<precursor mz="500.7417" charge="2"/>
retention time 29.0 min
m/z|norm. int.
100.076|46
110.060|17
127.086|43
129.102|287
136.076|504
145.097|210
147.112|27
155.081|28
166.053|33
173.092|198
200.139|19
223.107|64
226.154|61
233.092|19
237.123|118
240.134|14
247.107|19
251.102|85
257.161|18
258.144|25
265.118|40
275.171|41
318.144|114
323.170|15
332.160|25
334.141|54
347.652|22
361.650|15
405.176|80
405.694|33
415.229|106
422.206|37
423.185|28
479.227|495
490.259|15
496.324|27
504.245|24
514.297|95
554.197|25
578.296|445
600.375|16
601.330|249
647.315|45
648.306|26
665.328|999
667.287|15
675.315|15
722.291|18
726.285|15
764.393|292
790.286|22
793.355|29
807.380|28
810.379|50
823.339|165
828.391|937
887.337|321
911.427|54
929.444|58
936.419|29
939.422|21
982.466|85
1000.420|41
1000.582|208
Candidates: {"ATYSVGM[+15.9949]QK": "99%"}
PTMs: oxidation on M7
Elemental formula: C42H69N11O15S
Precursor mass error: -0.7 ppm
Intensity explained: 80%
Cleavages seen: 8 of 8
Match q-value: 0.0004
Neutral mass: 999.469 Da
Stretches of unproven order: none
Fragment ions:
mz,ion
129.10,y1-H2O
136.08,immonium Y
145.10,a2
147.11,y1
155.08,b2-H2O
173.09,b2
223.11,internal YS-CO
233.09,internal YS-H2O
237.12,internal TY-CO
247.11,internal TY-H2O
251.10,internal YS
257.16,y2-H2O
258.14,y2-NH3
265.12,internal TY
275.17,y2
318.14,b3-H2O
405.18,b4-H2O
405.69,y7-H2O²⁺
415.23,y4-CH4SO
422.21,y3
423.19,b4
479.23,y4
504.25,b5-H2O
514.30,y5-CH4SO
578.30,y5
601.33,y6-CH4SO
647.32,y6-H2O
648.31,y6-NH3
665.33,y6
764.39,y7-CH4SO
810.38,y7-H2O
828.39,y7
911.43,y8-H2O
929.44,y8

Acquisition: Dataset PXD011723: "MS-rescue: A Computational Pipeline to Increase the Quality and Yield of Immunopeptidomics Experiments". The analysed material came from Homo sapiens. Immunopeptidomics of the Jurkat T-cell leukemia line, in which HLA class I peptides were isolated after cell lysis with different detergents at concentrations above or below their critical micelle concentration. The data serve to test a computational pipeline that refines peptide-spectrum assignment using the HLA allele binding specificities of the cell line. Take into account that no protease digestion was applied to these peptides. The mass spectrometer was Orbitrap Fusion Lumos.